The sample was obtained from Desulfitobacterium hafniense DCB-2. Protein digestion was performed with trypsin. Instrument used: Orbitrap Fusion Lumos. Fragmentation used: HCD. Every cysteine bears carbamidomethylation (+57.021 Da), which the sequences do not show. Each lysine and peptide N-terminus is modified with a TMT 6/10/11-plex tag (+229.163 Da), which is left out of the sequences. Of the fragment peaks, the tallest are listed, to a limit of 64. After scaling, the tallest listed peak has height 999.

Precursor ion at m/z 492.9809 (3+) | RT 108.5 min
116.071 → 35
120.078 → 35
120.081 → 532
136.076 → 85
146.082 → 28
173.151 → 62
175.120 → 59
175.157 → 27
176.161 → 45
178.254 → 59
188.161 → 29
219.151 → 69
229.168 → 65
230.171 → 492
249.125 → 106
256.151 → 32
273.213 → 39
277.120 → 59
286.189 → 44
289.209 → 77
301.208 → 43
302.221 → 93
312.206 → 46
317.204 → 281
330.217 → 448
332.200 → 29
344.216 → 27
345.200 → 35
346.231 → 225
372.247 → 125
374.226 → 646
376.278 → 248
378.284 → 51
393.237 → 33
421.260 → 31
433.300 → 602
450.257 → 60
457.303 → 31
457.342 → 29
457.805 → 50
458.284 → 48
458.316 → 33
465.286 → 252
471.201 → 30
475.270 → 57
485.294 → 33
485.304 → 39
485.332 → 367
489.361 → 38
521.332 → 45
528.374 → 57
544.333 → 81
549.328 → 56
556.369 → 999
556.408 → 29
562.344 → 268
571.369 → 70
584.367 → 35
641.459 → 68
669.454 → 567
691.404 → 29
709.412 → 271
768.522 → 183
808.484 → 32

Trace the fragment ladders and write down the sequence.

The precursor m/z of 492.9809 at charge 3+ translates to a neutral mass of 1475.921 Da.

The y-ion series, read from the C-terminus, with a start of 19.018 (water plus a proton):
y1 376.278: +357.260 = K(+229.16)
y2 433.300: +57.022 = G
y3 562.344: +129.044 = E
y4 709.412: +147.068 = F
y5 808.484: +99.072 = V
Last y ion to whole peptide (MH+): 668.44 = a gap, left open

For the b series, read from the N-terminus and start from a proton (1.007):
b1 301.208: +300.201 = A with the terminal +229.16
b2 372.247: +71.039 = A
b3 485.332: +113.085 = L/I
b4 556.369: +71.037 = A
b5 669.454: +113.085 = L/I
b6 768.522: +99.068 = V

Answer: the peptide is AALAIVFEGK, with calculated mass 1475.912 Da. Note that the steps do not separate L from I.

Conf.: almost certain, 99%
Explained peaks: 556.369 -> b4, 433.300 -> y2, 669.454 -> b5, 120.081 -> F immonium, 230.171 -> tag ion, 485.332 -> b3, 709.412 -> y4, 562.344 -> y3, 376.278 -> y1, 768.522 -> b6, 372.247 -> b2, 249.125 -> internal FE-CO, 544.333 -> y3-H2O, 641.459 -> a5, 277.120 -> internal FE, 528.374 -> a4, 301.208 -> b1, 273.213 -> a1, 808.484 -> y5, 691.404 -> y4-H2O